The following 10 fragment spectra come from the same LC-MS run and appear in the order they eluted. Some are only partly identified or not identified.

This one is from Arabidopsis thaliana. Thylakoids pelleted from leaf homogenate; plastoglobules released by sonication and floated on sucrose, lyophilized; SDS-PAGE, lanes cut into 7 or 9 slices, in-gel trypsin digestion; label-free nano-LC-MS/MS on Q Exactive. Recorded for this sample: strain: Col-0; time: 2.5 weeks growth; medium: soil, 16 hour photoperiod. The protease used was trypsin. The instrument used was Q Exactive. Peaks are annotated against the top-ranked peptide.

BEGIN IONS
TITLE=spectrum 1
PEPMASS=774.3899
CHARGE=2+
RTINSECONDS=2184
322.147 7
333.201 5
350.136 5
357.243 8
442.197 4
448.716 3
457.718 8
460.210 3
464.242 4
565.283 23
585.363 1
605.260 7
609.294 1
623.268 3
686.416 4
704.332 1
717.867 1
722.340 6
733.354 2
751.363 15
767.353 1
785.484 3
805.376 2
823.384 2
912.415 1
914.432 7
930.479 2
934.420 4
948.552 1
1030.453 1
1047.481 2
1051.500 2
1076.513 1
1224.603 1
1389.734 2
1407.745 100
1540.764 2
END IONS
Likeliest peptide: LN(+0.98)LFPGYM(+15.99)ERYK
Chance of being right: 20%
Close rivals: LNLFP(+15.99)GYMERYK with an M+1 precursor 20%; LNLFPGYM(+15.99)ERYK with an M+1 precursor 15%; something unlisted 45%

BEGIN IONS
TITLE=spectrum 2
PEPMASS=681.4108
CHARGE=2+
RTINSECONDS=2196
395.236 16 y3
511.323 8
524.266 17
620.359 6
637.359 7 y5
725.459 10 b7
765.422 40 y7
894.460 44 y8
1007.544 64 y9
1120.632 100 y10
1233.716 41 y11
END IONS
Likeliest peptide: KLLLEGAIETFK
Chance of being right: 99%
Molecular formula: C64H108N14O18
Calculated monoisotopic mass: 1360.7966 Da
Precursor mass error: +7.7 ppm
Bonds covered: 7 of 11

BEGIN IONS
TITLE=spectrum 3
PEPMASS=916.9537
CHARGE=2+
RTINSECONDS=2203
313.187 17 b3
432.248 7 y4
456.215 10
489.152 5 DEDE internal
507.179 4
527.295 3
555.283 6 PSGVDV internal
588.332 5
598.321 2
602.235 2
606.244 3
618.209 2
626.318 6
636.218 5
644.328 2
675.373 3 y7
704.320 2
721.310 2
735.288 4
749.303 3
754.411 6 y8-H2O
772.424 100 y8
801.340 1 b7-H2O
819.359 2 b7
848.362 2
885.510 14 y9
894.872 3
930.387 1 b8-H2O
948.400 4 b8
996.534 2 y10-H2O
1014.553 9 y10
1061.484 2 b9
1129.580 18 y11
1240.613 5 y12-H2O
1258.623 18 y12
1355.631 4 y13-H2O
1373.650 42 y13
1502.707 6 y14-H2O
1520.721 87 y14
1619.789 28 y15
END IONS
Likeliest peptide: NVVFDEDEIPSGVDVAK
Chance of being right: 99%
Molecular formula: C80H125N19O30
Calculated monoisotopic mass: 1831.8840 Da
Precursor mass error: +4.8 ppm
Bonds covered: 10 of 16

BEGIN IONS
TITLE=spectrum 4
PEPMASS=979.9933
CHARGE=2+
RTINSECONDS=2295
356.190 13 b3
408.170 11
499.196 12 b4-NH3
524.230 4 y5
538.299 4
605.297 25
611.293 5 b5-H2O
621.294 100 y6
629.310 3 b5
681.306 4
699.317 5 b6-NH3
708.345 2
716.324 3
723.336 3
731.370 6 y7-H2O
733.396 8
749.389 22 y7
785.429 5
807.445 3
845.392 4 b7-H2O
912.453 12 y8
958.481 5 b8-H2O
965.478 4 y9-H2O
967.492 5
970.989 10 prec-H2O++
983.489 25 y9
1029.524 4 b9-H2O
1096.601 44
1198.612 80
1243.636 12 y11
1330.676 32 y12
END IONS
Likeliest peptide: QVQC(+57.02)ISFIAYKPP(+15.99)SFTG
Chance of being right: 45%
Close rivals: QVQC(+57.02)ISFIAYKP(+15.99)PSFTG 25%; something unlisted 30%

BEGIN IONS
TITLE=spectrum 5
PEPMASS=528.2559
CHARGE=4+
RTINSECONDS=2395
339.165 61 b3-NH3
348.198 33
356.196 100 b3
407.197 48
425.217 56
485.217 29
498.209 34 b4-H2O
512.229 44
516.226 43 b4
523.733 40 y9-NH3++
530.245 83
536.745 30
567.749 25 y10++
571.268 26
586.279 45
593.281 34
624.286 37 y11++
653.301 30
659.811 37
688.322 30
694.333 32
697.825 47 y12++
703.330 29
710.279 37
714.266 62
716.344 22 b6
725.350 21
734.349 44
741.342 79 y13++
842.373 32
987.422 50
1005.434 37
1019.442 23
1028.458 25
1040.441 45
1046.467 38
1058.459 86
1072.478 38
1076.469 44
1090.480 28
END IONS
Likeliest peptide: QVQC(+57.02)ISFIAYKPPSFTEA plus an aluminium ion in place of three protons (+23.958 Da), site not determined
Chance of being right: 40%
Close rivals: something unlisted 60%

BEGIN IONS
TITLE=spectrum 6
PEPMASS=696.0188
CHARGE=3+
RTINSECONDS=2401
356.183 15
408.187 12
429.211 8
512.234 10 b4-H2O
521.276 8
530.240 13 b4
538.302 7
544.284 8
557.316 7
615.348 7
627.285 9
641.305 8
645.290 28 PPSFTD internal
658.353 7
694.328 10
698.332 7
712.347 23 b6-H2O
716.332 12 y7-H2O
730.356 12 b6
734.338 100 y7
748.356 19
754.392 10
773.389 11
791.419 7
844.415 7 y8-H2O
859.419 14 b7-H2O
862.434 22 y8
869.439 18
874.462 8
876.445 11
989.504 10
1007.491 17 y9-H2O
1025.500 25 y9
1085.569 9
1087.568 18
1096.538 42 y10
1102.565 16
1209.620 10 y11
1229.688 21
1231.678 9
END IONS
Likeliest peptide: QVQC(+71.04)ISFIAYKPPSFTDA
Chance of being right: 35%
Close rivals: something unlisted 65%

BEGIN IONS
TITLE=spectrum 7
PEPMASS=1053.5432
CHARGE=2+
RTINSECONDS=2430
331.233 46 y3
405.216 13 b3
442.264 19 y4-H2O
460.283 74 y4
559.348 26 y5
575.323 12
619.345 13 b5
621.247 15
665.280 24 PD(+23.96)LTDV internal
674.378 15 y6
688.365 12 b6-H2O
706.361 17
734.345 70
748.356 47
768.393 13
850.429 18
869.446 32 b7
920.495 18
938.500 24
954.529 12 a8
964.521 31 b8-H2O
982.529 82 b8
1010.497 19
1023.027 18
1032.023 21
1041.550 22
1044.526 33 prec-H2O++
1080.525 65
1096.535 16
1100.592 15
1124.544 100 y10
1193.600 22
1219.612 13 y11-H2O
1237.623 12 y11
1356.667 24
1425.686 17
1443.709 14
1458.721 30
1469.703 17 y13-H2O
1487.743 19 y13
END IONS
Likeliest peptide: KFETLSYLPDLTDVELAK with an aluminium ion in place of three protons (+23.958 Da); the site is not settled
Chance of being right: 40%
Close rivals: something unlisted 60%

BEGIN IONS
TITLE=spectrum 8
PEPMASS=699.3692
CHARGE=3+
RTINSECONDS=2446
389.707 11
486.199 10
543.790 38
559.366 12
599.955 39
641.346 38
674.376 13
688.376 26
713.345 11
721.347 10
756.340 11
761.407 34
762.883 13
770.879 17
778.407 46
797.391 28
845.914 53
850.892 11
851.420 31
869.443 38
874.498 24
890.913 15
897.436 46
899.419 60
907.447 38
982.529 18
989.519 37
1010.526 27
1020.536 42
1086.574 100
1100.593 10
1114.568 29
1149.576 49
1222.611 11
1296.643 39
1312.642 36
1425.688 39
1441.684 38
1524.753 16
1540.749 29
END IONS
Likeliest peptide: not identified

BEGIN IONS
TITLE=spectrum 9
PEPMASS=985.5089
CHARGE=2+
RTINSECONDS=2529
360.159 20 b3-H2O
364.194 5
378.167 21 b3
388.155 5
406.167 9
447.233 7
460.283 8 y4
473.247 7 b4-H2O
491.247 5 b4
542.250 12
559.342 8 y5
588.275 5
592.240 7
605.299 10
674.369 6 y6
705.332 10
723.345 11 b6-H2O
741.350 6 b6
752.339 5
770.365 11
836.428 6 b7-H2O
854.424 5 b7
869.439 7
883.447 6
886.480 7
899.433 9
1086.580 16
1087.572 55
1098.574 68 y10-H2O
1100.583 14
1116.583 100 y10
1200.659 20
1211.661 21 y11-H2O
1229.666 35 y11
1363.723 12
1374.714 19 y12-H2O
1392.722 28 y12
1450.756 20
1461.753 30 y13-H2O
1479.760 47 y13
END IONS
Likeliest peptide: FETLSYLP(+15.99)DLTDVELAK
Chance of being right: 70%
Close rivals: something unlisted 30%

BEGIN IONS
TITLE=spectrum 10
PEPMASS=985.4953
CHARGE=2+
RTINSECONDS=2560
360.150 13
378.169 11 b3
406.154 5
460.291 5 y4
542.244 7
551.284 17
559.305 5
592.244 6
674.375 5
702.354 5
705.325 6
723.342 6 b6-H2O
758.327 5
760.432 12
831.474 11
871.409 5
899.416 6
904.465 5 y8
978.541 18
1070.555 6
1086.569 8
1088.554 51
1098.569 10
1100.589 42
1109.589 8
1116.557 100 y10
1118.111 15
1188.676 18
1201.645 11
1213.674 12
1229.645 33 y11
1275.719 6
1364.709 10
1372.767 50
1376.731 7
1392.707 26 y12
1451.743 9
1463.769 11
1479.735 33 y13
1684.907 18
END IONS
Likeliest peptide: FETLSYLPDLTDS(+27.99)ELAK
Chance of being right: 25%
Close rivals: FETLSYLPDLT(+27.99)DSELAK 10%; something unlisted 65%